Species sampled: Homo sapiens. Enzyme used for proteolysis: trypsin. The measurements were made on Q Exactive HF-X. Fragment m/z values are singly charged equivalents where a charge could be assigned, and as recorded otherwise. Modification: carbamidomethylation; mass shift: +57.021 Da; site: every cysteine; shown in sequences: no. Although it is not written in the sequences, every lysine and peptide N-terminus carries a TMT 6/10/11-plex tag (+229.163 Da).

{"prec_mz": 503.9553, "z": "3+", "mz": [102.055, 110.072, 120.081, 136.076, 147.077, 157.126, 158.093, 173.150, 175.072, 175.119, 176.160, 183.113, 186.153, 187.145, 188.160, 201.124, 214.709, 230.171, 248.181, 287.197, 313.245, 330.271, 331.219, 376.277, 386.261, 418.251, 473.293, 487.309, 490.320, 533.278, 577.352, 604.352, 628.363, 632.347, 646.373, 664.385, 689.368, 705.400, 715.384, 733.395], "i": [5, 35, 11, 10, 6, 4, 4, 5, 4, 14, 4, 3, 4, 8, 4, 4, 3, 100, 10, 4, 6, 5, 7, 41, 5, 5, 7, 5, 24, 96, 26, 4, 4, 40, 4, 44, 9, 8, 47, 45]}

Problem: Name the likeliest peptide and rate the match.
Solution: {"TSDVTISSNK": "confident, 99%"}

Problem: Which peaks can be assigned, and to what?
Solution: 230.171: tag ion, 533.278: b3, 715.384: b5-H2O, 733.395: b5, 664.385: y4, 376.277: y1, 632.347: b4, 577.352: y3, 490.320: y2, 705.400: a5, 473.293: y2-NH3, 331.219: b1, 147.077: int(SS-CO), 418.251: b2, 604.352: a4, 646.373: y4-H2O, 201.124: int(VT), 175.072: int(SS), 183.113: int(VT-H2O)

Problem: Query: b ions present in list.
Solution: b1, b2, b3, b4 and b5.

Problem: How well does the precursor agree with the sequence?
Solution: Since the calculated m/z is 503.9557, the error works out to -0.7 ppm.

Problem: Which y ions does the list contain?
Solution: y1, y2, y3 and y4.